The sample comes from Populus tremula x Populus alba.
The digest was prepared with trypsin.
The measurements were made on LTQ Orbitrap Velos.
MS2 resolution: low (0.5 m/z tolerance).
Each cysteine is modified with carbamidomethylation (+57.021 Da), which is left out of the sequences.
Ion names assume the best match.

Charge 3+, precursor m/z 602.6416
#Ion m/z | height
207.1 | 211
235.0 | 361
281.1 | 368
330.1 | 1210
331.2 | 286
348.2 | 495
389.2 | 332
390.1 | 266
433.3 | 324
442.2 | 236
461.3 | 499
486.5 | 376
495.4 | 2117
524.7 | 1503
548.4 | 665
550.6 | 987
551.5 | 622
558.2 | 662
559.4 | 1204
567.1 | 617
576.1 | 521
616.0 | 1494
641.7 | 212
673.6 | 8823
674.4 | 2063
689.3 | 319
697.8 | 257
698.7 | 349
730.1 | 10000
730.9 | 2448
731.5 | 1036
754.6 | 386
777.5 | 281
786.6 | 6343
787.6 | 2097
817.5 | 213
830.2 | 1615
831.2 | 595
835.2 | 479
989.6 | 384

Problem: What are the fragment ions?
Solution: y6^2 = 389.2; y8 +PD = 989.6; y8^2 = 495.4; y9^2 +Q = 559.4; y10^2 +I = 616.0; y11^2 +D = 673.6; y12^2 +L = 730.1; y13^2 +I = 786.6; y13^3 = 524.7; y14^2 +S = 830.2; b2 +FS = 235.0; b3 +I = 348.2; b4 +L = 461.3; b6 +DI = 689.3; b7 +Q = 817.5; y9-18^2 = 550.6; b3-18 = 330.1; a2 = 207.1

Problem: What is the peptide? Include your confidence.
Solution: FSILDIQPDTKPEM(ox)R
Certainty: confident
Close rivals: n/a

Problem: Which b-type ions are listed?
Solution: b2, b3, b4, b6 and b7.

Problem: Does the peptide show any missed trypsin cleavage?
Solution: There are none.

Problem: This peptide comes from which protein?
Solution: Uncharacterized protein (POPTR_008G100600v4, A0ACC0SKU4, Populus trichocarpa), residues 1627 to 1641; the same sequence is also encoded elsewhere (other genes: 3).

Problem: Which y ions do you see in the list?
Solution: y6, y8, y9, y10, y11, y12, y13 and y14.